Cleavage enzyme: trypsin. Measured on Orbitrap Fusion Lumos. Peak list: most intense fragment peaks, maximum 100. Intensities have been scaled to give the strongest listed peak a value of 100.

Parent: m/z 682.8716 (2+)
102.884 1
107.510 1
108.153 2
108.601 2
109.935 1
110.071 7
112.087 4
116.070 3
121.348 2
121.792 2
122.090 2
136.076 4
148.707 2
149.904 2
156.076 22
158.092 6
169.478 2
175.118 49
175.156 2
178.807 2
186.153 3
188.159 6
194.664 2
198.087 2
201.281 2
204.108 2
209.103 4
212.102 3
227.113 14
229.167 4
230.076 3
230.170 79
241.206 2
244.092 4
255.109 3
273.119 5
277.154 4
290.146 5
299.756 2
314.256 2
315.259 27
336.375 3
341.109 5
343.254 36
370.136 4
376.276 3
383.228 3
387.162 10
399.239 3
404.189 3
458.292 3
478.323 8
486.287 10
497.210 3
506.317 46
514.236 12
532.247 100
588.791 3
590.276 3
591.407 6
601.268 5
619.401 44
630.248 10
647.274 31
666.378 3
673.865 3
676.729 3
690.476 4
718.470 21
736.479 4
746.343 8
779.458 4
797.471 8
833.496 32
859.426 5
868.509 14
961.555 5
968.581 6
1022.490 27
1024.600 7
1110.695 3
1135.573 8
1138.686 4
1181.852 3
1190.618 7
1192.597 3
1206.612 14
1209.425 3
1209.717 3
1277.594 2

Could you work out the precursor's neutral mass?
1363.729 Da, obtained as 2 × (m/z − 1.00728).

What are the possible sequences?
[TMT6plex]-IYLVDQNDR (prob. 0.99)

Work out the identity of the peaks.
112.09: imm R-NH3, 136.08: imm Y, 158.09: y1-NH3, 175.12: y1, 230.08: int(ND), 230.17: intact tag, 244.09: int(DQ), 273.12: y2-NH3, 277.15: int(YL), 290.15: y2, 315.26: a1, 343.25: b1, 387.16: y3-NH3, 404.19: y3, 478.32: a2, 506.32: b2, 514.24: y4-H2O, 532.25: y4, 591.41: a3, 619.40: b3, 630.25: y5-NH3, 647.27: y5, 673.87: prec-H2O++, 690.48: a4, 718.47: b4, 746.34: y6, 833.50: b5, 859.43: y7, 961.56: b6, 1022.49: y8, 1190.62: b8

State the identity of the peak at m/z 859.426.
m/z 859.426 corresponds to y7, i.e. the last 7 residues (LVDQNDR), charge 1+.

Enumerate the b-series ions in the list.
b1, b2, b3, b4, b5, b6 and b8.

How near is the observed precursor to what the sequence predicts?
The m/z should be 682.8722 in theory, so the error is -0.9 ppm.

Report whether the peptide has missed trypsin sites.
No, none.